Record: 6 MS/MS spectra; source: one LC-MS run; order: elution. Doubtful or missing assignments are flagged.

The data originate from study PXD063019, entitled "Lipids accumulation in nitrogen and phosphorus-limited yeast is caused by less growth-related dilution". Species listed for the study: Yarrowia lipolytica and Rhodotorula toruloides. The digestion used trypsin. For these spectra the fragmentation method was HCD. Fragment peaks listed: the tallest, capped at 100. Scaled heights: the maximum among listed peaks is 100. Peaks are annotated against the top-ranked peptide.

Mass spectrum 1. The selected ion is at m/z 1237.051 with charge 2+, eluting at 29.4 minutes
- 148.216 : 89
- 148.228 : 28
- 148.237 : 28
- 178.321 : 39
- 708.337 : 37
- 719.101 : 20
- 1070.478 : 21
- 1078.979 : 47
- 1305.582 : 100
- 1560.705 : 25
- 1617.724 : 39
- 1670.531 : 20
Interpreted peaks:
| m/z | ion |
|---|---|
| 708.337 | y5 |
| 1305.582 | y11 |
| 1560.705 | y14 +PSA |
| 1617.724 | y15 +G |
| 1078.979 | y20++ |
| 1070.478 | y20-NH3++ |
Leading candidate: STQPEANQGPSAPNPSSDQYQNR (0.60); alternatively none of these (0.40)

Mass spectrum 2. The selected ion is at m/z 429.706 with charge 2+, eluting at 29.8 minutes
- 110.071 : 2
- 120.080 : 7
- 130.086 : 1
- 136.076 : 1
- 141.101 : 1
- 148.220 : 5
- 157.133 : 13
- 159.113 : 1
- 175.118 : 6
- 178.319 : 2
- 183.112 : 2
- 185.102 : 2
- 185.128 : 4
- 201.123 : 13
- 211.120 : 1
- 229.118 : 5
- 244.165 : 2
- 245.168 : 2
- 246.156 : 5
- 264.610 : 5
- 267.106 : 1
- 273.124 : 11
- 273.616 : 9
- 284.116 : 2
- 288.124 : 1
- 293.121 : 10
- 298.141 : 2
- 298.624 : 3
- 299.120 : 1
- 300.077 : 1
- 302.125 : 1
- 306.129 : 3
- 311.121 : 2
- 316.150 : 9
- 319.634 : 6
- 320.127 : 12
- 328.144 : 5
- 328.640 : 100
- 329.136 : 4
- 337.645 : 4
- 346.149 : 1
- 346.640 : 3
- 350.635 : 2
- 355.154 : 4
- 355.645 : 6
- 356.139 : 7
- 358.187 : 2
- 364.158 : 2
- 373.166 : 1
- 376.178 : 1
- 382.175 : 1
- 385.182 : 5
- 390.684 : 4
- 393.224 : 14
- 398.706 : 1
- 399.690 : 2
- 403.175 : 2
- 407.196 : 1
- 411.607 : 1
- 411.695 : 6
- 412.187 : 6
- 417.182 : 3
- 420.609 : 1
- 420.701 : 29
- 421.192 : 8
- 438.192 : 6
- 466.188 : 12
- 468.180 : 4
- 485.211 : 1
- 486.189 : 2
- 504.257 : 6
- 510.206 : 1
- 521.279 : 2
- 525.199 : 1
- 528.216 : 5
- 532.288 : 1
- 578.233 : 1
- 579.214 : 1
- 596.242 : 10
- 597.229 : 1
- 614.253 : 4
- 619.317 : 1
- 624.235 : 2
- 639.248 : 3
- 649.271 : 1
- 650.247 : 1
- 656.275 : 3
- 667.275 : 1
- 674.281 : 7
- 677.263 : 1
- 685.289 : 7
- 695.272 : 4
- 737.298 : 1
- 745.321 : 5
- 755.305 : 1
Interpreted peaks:
| m/z | ion |
|---|---|
| 175.118 | y1 +R |
| 246.156 | y2 +A |
| 393.224 | y3 +F |
| 521.279 | y4 +Q |
| 674.281 | y5 +E[Cation:Al] |
| 337.645 | y5++ |
| 745.321 | y6 +A |
| 373.166 | y6++ |
| 185.128 | b2 +LA |
| 466.188 | b4 +E[Cation:Al]Q |
| 504.257 | y4-NH3 |
| 656.275 | y5-H2O |
| 328.640 | y5-H2O++ |
| 329.136 | y5-NH3++ |
| 364.158 | y6-H2O++ |
| 157.133 | a2 |
| 438.192 | a4 |
| 420.701 | prec-H2O++ |
| 421.192 | prec-NH3++ |
| 120.080 | immonium F |
Leading candidate: LAEQFAR with an aluminium ion in place of three protons (+23.958 Da); the site is not settled (0.90)

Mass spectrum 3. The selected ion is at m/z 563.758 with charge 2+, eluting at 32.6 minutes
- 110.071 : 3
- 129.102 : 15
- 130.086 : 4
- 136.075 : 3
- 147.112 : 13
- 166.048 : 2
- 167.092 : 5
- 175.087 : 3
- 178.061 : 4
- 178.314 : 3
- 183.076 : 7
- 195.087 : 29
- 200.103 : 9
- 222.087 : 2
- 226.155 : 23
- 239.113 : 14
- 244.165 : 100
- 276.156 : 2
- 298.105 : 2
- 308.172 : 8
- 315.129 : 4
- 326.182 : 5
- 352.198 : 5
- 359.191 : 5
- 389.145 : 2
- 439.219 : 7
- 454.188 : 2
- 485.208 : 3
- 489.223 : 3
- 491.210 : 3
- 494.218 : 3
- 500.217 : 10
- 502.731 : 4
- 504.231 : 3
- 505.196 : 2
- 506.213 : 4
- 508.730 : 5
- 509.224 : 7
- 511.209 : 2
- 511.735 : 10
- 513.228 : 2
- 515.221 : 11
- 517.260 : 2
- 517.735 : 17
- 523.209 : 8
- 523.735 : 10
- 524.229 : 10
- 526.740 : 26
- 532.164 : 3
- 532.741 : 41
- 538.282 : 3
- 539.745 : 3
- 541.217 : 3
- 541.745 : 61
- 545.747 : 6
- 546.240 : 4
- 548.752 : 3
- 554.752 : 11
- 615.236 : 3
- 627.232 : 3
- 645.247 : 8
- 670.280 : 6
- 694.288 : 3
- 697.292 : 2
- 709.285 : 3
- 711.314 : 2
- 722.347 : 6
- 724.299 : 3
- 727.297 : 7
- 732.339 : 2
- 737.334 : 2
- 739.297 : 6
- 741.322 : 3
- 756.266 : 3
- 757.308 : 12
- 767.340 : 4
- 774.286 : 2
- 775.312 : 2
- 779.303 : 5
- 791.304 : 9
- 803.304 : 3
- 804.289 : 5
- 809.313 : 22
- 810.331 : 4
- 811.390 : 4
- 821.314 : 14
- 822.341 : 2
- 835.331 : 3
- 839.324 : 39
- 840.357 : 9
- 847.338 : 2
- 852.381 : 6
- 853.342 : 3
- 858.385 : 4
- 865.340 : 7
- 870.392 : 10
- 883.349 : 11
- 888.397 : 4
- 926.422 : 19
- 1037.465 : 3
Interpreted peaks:
| m/z | ion |
|---|---|
| 147.112 | y1 +K |
| 244.165 | y2 +P |
| 454.188 | y4 +AD[Cation:Al] |
| 541.217 | y5 +S |
| 775.312 | y7 +SF |
| 888.397 | y8 +L |
| 513.228 | y9++ +H |
| 239.113 | b2 +TH |
| 352.198 | b3 +L |
| 883.349 | b8 |
| 129.102 | y1-H2O |
| 130.086 | y1-NH3 |
| 226.155 | y2-H2O |
| 523.209 | y5-H2O |
| 670.280 | y6-H2O |
| 757.308 | y7-H2O |
| 870.392 | y8-H2O |
| 504.231 | y9-H2O++ |
| 865.340 | b8-H2O |
| 554.752 | prec-H2O++ |
| 110.071 | immonium H |
Leading candidate: THLSFSADPK with an aluminium ion in place of three protons (+23.958 Da); the site is not settled (0.90)

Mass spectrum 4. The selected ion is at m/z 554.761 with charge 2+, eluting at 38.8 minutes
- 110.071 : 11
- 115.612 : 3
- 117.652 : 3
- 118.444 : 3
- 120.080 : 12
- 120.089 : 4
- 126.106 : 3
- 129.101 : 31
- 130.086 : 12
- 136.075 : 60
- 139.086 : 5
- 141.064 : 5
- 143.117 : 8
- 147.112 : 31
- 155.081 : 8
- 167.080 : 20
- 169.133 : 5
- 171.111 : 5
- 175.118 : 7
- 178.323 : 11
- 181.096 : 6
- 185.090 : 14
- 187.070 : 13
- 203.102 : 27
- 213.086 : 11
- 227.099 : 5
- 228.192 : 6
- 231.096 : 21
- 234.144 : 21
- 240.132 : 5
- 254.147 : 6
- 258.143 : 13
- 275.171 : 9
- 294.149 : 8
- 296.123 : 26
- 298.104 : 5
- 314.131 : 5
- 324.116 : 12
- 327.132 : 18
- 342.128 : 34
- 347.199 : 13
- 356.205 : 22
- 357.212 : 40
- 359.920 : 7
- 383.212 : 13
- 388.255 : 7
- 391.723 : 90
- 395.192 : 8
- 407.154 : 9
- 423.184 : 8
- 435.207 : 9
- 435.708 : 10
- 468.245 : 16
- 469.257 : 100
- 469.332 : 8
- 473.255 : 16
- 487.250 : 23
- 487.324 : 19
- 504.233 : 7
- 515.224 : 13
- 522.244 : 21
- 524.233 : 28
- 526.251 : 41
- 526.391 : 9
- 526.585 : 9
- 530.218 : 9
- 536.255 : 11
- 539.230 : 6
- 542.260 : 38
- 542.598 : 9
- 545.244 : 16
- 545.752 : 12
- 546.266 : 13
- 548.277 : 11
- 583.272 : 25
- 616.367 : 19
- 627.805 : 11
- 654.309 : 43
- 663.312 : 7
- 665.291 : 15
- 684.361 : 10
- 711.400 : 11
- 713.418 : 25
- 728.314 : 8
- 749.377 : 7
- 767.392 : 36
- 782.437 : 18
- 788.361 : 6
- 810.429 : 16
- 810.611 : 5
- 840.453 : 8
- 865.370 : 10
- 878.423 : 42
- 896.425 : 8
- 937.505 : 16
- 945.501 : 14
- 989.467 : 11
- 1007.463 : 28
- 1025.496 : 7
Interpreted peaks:
| m/z | ion |
|---|---|
| 147.112 | y1 +K |
| 234.144 | y2 +S |
| 468.245 | y4 +SF |
| 583.272 | y5 +D |
| 654.309 | y6 +A |
| 767.392 | y7 +L |
| 878.423 | y8 +E[Dehydrated] |
| 1007.463 | y9 +E |
| 504.233 | y9++ |
| 231.096 | b2 +TE |
| 342.128 | b3 +E[Dehydrated] |
| 526.251 | b5 +LA |
| 728.314 | b7 +DS |
| 129.101 | y1-H2O |
| 130.086 | y1-NH3 |
| 749.377 | y7-H2O |
| 989.467 | y9-H2O |
| 213.086 | b2-H2O |
| 324.116 | b3-H2O |
| 203.102 | a2 |
| 314.131 | a3 |
| 545.752 | prec-H2O++ |
| 120.080 | immonium F |
Leading candidate: TEE[Dehydrated]LADSFSK (0.90)
Calculated mass: 1107.5084 Da

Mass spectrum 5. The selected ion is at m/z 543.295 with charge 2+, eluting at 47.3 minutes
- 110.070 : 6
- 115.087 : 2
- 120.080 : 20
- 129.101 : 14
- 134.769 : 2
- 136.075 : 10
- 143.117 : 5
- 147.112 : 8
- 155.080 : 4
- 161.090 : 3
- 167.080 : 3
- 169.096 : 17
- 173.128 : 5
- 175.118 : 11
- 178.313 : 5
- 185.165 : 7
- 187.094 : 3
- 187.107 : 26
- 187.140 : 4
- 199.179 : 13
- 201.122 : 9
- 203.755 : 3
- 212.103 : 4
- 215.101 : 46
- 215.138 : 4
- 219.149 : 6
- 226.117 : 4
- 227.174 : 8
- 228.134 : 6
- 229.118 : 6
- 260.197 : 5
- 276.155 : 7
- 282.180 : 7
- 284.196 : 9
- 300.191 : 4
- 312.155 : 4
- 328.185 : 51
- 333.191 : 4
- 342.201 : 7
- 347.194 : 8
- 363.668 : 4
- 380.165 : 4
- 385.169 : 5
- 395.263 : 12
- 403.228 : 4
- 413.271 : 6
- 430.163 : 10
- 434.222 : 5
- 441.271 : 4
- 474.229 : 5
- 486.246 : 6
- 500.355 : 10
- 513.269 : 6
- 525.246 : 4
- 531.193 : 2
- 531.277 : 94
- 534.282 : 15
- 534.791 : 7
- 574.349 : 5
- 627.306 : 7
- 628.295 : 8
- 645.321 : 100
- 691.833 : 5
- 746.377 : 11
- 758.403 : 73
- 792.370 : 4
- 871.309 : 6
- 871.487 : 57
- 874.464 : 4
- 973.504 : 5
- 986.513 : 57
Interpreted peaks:
| m/z | ion |
|---|---|
| 147.112 | y1 +K |
| 276.155 | y2 +E |
| 347.194 | y3 +A |
| 434.222 | y4 +S |
| 531.277 | y5 +P |
| 645.321 | y6 +N |
| 758.403 | y7 +L |
| 871.487 | y8 +L |
| 986.513 | y9 +D |
| 215.101 | b2 +VD |
| 328.185 | b3 +L |
| 441.271 | b4 +L |
| 129.101 | y1-H2O |
| 513.269 | y5-H2O |
| 627.306 | y6-H2O |
| 628.295 | y6-NH3 |
| 187.107 | a2 |
| 300.191 | a3 |
| 534.282 | prec-H2O++ |
| 199.179 | internal LL-CO |
| 201.122 | internal DL-CO |
| 212.103 | internal NP |
| 227.174 | internal LL |
| 228.134 | internal LN |
| 229.118 | internal DL |
| 342.201 | internal DLL |
| 385.169 | internal PSAE |
Leading candidate: VDLLNPSAEK (0.99)
Calculated mass: 1084.5764 Da

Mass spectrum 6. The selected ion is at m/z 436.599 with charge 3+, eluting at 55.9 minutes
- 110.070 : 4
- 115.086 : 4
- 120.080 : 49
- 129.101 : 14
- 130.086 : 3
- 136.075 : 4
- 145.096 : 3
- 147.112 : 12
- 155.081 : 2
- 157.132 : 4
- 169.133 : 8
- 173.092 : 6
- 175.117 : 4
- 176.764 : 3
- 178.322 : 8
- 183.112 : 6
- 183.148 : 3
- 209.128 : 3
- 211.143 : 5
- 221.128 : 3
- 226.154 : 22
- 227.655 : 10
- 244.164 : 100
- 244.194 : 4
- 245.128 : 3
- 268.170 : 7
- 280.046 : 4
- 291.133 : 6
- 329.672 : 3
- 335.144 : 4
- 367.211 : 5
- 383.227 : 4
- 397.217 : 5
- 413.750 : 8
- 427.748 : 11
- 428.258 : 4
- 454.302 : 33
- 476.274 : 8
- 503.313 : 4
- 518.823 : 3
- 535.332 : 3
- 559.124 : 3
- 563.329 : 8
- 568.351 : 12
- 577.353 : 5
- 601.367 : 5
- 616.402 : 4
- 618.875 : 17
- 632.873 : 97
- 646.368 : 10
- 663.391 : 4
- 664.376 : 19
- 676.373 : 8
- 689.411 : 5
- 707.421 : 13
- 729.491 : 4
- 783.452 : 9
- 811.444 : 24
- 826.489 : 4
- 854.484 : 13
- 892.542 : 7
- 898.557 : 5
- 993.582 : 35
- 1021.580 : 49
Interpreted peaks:
| m/z | ion |
|---|---|
| 147.112 | y1 +K |
| 244.164 | y2 +P |
| 454.302 | y4 +PL |
| 227.655 | y4++ |
| 601.367 | y5 +F |
| 518.823 | y9++ |
| 568.351 | y10++ +V |
| 618.875 | y11++ +T |
| 173.092 | b2 +AT |
| 428.258 | b4 +VR |
| 707.421 | b7 +PVT[Dehydrated] |
| 854.484 | b8 +F |
| 427.748 | b8++ |
| 476.274 | b9++ +P |
| 129.101 | y1-H2O |
| 130.086 | y1-NH3 |
| 226.154 | y2-H2O |
| 155.081 | b2-H2O |
| 689.411 | b7-H2O |
| 145.096 | a2 |
| 826.489 | a8 |
| 183.112 | internal VT[Dehydrated] |
| 183.148 | internal PL-CO |
| 211.143 | internal PL |
| 245.128 | internal FP |
| 120.080 | immonium F |
Leading candidate: ATVRPVT[Dehydrated]FPLPK (0.85); alternatively none of these (0.15)
Calculated mass: 1306.7761 Da